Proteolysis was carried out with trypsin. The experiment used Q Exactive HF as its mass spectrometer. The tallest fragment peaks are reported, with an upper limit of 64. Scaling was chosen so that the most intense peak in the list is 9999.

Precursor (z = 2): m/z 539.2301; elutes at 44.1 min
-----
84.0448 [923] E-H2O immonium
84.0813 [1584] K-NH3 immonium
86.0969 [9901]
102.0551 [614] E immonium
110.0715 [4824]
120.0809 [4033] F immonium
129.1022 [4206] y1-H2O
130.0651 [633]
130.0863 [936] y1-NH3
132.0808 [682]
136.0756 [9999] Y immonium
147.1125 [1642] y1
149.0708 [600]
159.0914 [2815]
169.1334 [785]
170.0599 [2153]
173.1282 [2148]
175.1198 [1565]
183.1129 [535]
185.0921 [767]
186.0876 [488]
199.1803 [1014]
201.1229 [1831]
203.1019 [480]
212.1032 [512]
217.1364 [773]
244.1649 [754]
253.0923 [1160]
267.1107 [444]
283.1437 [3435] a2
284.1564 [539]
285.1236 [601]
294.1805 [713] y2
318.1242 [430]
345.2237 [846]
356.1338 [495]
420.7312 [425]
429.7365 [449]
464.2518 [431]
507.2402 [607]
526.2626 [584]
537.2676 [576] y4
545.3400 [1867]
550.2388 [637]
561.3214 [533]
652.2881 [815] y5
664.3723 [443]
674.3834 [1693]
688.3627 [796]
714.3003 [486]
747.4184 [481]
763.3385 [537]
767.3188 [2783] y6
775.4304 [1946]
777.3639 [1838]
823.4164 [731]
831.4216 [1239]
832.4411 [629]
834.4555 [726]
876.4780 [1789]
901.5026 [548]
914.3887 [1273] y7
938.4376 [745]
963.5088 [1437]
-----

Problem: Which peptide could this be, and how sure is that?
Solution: YFDDENFK
Confidence: 99%
Probable second peptide in the scan: LSTTESLGLR, 2+, precursor 538.80. Ions: y1 175.1198, b2 201.1229, y3 345.2237, y5 545.3400, y6 674.3834, y7 775.4304, y8 876.4780, y9 963.5088